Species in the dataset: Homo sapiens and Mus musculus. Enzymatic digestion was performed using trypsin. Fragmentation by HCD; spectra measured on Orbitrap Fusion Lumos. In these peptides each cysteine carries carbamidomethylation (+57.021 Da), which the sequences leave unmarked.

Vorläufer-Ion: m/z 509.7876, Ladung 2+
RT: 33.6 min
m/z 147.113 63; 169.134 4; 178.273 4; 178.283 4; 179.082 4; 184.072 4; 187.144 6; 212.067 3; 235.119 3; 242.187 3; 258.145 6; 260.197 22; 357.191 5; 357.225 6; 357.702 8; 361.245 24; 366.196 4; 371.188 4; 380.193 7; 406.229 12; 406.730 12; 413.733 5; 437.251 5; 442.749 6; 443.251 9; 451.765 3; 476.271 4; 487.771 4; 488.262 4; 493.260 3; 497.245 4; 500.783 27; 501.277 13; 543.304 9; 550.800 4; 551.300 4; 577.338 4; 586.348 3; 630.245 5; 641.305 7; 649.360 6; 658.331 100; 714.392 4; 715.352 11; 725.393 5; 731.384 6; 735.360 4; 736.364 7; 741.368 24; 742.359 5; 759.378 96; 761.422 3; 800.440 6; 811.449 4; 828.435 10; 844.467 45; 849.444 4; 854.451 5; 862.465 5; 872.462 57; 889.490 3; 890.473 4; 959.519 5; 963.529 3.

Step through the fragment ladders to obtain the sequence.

Taking the precursor at m/z 509.7876 with its charge of 2+, we get a neutral mass of 1017.561 Da.

y series, read from the C-terminus, starting from water plus a proton (19.018):
y1 147.113: +128.095 = K
y2 260.197: +113.084 = L/I
y3 361.245: +101.048 = T
y4 476.271: +115.026 = D
y ion 862.465: +386.194 = unidentified residues
Gap between the last y ion and the whole peptide (MH+): 156.10 = R

Beginning at a proton (1.007), read the b ions from the N-terminus:
b ion 357.225: +356.218 = unidentified residues
b ion 543.304: +186.079 = W
b ion 658.331: +115.027 = D
b ion 759.378: +101.047 = T
b ion 872.462: +113.084 = L/I
MH+ - H2O - last b ion: 128.10 = K

Given the precursor mass, the b ion at 357.225 and the y ion at 862.465 break bonds that are 200.11 apart: a gap that may be L/I + S, or T + V (this step gives no order)

What the steps support is R<gap 200.11>WDTLK; they leave the rest open. L is written for L/I.

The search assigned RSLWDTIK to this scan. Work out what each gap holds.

Gap 200.11 -> SL (200.116)
Total: 1017.561 Da calculated, 1017.561 Da from the precursor.

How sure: 0.99
Annotated peaks:
- y1, 147.113
- y2, 260.197
- y3, 361.245
- y4, 476.271
- y7, 862.465
- b3, 357.225
- b4, 543.304
- b5, 658.331
- b6, 759.378
- b6++, 380.193
- b7, 872.462
- y2-H2O, 242.187
- b5-NH3, 641.305
- b6-H2O, 741.368
- b6-NH3, 742.359
- b6-H2O++, 371.188
- b7-H2O, 854.451
- a6, 731.384
- a7, 844.467
- p-H2O++, 500.783
- p-NH3++, 501.277